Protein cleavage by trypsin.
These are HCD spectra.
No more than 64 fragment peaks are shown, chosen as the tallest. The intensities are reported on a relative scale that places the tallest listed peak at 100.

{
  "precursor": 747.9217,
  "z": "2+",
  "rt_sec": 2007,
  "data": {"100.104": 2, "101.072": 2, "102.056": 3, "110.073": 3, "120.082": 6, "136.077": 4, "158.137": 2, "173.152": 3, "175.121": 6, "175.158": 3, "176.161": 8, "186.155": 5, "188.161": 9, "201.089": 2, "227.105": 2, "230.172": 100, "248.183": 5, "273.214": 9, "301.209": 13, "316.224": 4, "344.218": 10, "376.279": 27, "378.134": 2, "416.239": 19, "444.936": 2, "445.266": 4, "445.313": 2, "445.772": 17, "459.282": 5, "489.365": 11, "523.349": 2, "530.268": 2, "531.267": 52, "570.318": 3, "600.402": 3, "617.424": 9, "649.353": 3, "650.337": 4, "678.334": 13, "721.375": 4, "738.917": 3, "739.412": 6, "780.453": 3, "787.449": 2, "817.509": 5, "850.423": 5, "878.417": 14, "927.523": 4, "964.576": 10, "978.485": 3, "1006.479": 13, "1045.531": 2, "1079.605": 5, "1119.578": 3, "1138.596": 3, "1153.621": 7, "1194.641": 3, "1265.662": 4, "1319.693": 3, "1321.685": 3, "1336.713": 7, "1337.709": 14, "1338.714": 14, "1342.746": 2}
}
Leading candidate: [TMT6plex]-ADDFAEQLK[TMT6plex], probability 99%
PTMs: a TMT 6/10/11-plex tag on the N-terminus and a TMT 6/10/11-plex tag on K9
Chemical formula: C61[13C]8H109N13[15N]2O21
Calculated monoisotopic mass: 1493.8132 Da
Precursor mass error: +10.5 ppm
Backbone bonds with an ion: 7 of 8
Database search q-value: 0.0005
Observed mass: 1493.829 Da
Residues the ladder does not order: A5-E6
Interpreted peaks: 101.072 -> immonium Q; 102.056 -> immonium E; 120.082 -> immonium F; 201.089 -> internal AE; 230.172 -> tag ion; 273.214 -> a1; 301.209 -> b1; 376.279 -> y1; 378.134 -> internal DDF; 416.239 -> b2; 489.365 -> y2; 531.267 -> b3; 600.402 -> y3-NH3; 617.424 -> y3; 650.337 -> a4; 678.334 -> b4; 738.917 -> precursor-H2O^2; 739.412 -> precursor-NH3^2; 817.509 -> y5; 850.423 -> a6; 878.417 -> b6; 964.576 -> y6; 978.485 -> a7; 1006.479 -> b7; 1079.605 -> y7; 1194.641 -> y8
Probably mixed in: [TMT6plex]-NPEFGAEFK[TMT6plex] (2+, m/z 748.92): 523.349 -> y2; 570.318 -> b3; 780.453 -> y5; 927.523 -> y6; 1153.621 -> y8